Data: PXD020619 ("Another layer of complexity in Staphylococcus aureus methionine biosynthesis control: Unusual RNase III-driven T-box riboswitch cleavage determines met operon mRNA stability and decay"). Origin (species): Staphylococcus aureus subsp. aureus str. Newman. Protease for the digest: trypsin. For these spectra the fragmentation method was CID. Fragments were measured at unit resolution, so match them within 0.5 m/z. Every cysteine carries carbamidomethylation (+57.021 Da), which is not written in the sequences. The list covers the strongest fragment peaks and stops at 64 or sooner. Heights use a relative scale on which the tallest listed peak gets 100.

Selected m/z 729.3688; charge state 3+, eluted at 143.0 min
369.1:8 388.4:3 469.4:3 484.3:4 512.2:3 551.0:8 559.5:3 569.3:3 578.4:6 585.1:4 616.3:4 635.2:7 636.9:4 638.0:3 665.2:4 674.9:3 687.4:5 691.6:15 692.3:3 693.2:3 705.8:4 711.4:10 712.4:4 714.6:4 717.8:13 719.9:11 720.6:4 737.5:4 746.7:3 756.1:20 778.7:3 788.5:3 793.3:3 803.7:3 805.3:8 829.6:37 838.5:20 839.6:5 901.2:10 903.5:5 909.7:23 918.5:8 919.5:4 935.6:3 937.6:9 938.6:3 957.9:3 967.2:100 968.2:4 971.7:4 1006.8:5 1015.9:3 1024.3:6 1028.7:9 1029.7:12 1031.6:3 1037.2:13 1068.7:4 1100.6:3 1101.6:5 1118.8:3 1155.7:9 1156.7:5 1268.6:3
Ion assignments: 369.1: b3; 388.4: y3; 512.2: b4-NH3; 551.0: b9-H2O++; 578.4: y10++; 674.9: b11++; 691.6: y12++; 737.5: y6; 756.1: y13++; 805.3: b6; 829.6: y14++; 838.5: y7; 839.6: y7 isotope; 909.7: y15++; 918.5: b7; 937.6: y8; 938.6: y8 isotope; 967.2: y16++; 1031.6: b8; 1068.7: y9; 1155.7: y10; 1156.7: y10 isotope
Peptide call: [+26.0157]-INDCFELLSMVTYADKLK
Confidence: 0.80